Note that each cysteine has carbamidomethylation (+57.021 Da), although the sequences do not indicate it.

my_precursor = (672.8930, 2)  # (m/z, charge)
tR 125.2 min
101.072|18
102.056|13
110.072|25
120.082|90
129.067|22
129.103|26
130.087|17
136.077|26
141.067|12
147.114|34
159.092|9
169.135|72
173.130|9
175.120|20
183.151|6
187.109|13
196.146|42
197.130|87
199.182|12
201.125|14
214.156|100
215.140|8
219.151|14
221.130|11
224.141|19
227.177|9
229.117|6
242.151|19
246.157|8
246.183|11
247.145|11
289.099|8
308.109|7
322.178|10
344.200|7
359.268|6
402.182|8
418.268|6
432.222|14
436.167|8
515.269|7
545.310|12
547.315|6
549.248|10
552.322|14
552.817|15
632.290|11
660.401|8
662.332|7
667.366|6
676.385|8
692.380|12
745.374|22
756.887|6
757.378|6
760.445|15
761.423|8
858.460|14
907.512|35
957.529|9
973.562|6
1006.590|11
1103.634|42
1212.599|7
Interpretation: QLPVFCQLLVK (confidence 99%)
Elemental formula: C63H105N15O15S; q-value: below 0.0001; Protein match: Protein phosphatase 2A structural subunit (TPD3, Q5ADN1); Residues: 321-331; Protein's organism: Candida albicans; Neutral mass: 1343.771 Da; Residues whose order the peaks leave open: Q1-L2, Q7-L8
Peaks accounted for: a1 101.07 | immonium F 120.08 | y1-H2O 129.10 | y1-NH3 130.09 | y1 147.11 | PV-CO internal 169.14 | PV internal 197.13 | LL-CO internal 199.18 | a2 214.16 | VF-CO internal 219.15 | b2-H2O 224.14 | LL internal 227.18 | b2 242.15 | y2 246.18 | VF internal 247.15 | CQ internal 289.10 | FC internal 308.11 | b3-NH3 322.18 | PVF internal 344.20 | y3 359.27 | CQL internal 402.18 | FCQ internal 436.17 | CQLL internal 515.27 | FCQL internal 549.25 | y9++ 552.32 | PVFCQ internal 632.29 | b6 745.37 | y6 760.45 | y7 907.51 | y8 1006.59 | y9 1103.63
Looks chimeric with: TFGIHPLTTEDIFLGEAR/3 at m/z 673.02, with y1 175.12 | y2 246.16 | y4 432.22 | y5 545.31 | y6 692.38 | b11 1212.60

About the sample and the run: The origin of the sample is Candida albicans. Experimental condition: material: isolated mitochondria; extract: FASP trypsin digest. Digested with trypsin. MS/MS on LTQ Orbitrap Elite, fragmentation by HCD.